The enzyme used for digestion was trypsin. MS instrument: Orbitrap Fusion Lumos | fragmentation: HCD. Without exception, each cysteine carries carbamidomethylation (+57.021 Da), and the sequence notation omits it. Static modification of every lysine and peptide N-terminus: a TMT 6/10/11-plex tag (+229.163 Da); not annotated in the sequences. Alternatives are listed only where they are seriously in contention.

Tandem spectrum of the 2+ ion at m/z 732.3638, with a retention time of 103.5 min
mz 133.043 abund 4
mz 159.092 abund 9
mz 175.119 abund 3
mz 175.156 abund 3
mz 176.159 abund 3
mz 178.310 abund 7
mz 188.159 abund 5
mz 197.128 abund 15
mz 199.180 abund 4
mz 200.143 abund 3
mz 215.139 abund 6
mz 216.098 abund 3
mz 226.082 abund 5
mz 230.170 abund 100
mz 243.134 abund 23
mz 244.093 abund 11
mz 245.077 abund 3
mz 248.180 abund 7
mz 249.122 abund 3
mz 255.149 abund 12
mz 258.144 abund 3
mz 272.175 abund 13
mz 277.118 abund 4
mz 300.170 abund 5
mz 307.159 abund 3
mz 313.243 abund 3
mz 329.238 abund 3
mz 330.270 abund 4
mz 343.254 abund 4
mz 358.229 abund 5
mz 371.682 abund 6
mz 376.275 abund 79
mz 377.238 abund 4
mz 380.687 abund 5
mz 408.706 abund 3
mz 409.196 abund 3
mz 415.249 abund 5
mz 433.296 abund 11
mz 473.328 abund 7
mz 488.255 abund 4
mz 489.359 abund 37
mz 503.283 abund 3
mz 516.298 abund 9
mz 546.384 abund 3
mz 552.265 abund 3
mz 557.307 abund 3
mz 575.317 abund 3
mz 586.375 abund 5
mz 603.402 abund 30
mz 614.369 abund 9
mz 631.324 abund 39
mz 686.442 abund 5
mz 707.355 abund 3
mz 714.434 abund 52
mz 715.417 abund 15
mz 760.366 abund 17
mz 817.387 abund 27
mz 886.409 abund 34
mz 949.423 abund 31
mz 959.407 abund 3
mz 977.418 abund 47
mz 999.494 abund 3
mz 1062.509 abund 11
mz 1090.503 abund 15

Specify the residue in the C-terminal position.
Leucine or isoleucine, i.e. L/I.

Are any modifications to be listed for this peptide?
No reportable modification.

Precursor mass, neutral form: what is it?
Neutral mass = 2 × (m/z − 1.00728) = 1462.713 Da.

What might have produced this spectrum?
GAGTDEGCLIEI - almost certain, 99%

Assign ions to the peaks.
133.043 = immonium C(cam), 230.170 = whole tag, 243.134 = y2-H2O, 358.229 = b2, 415.249 = b3, 516.298 = b4, 631.324 = b5, 760.366 = b6, 817.387 = b7, 949.423 = a8, 959.407 = b8-H2O, 977.418 = b8, 1062.509 = a9, 1090.503 = b9

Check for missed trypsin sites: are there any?
None were missed.

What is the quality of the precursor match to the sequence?
With a calculated m/z of 732.3661, the error comes to -3.1 ppm.

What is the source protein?
Annexin A4 (Anxa4, P97429), residues 101 to 112.

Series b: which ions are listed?
b2, b3, b4, b5, b6, b7, b8 and b9.